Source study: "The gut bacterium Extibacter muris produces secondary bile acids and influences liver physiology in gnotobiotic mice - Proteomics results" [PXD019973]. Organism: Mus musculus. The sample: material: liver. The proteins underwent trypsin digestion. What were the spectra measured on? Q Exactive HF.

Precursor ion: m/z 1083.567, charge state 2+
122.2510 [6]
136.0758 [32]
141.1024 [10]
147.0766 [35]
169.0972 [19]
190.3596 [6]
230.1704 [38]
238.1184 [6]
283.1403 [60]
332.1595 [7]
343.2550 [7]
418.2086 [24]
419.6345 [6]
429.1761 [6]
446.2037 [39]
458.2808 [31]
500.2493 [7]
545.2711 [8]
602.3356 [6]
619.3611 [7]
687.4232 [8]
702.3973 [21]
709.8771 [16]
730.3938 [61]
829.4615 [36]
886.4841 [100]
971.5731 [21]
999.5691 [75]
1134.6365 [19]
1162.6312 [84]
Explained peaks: y1 147.0766, b1 343.2550, b2 458.2808, b4 602.3356, b5 730.3938, b6 829.4615, b7 886.4841, b8 999.5691, b9 1162.6312, a5 702.3973, a8 971.5731, a9 1134.6365, internal PA-CO 141.1024, internal PA 169.0972, internal PAN 283.1403, internal YPA 332.1595, internal YPAN 446.2037, internal PANYV 545.2711, Y immonium 136.0758, cleaved tag 230.1704
Peptide candidates:
* [TMT6plex]-LDSGQVGLYPANYVEAIQ | confident, 99%
Mods: a TMT 6/10/11-plex tag on the N-terminus | Elemental formula: C95[13C]4H153N22[15N]O31 | Calculated monoisotopic mass: 2165.1207 Da | Cleavages seen: 9 of 17 | Taxon: Mus musculus | Neutral mass: 2165.119 Da | Order not shown by the fragments: S3-G4, P10-I17